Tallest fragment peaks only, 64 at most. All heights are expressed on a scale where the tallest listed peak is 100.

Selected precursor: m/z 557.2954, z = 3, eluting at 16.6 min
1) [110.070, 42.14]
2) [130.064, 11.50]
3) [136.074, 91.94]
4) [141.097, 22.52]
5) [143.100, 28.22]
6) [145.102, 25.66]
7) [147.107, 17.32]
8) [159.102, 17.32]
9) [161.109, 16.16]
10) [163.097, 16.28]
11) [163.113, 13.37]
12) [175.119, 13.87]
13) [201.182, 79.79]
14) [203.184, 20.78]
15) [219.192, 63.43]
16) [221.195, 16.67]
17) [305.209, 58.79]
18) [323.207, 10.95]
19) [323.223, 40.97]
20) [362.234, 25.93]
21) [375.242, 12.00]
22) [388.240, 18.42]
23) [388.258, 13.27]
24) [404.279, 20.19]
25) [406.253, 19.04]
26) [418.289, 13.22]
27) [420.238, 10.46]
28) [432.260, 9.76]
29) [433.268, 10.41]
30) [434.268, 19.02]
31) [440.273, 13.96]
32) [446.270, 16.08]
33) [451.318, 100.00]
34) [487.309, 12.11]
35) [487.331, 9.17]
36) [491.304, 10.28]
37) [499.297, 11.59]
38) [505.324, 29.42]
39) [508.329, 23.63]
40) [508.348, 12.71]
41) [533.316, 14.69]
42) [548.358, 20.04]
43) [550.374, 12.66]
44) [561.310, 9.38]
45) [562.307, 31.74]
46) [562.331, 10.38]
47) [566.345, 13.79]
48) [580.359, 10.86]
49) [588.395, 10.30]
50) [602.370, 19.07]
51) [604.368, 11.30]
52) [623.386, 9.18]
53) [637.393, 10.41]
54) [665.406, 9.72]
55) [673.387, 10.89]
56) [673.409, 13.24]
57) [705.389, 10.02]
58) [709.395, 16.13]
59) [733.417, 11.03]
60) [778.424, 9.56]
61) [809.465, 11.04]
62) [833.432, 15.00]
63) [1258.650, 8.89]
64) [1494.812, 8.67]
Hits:
  [+304.2054]-QEFQC[+57.0215]AGVALSR	90%
Modifications: an iTRAQ 8-plex tag on the N-terminus and carbamidomethylation on C5
Molecular formula: C64[13C]7H116N21[15N]O22S
Measured neutral mass: 1668.864 Da
Stretches of unproven order: G7-V8, L10-S11
Ions assigned: 562.307 b2, 602.370 y6, 709.395 b3, 446.270 y4, 833.432 y8, 175.119 y1, 673.409 y7, 375.242 y3, 433.268 b1

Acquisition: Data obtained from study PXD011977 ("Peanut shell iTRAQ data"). Biological source: Arachis hypogaea. Proteomic identification and quantitation of peanut shells under different treatment conditions. Samples were iTRAQ-labelled, pooled into two multiplexed sets, and each set was separated into high-pH reversed-phase fractions analysed by LC-MS/MS. Sample conditions: run type: fraction series; material: shell; extract: high-pH reversed-phase peptide fraction; itraq channels: mixed treatment conditions. Digestion: trypsin. Acquisition instrument: TripleTOF 5600.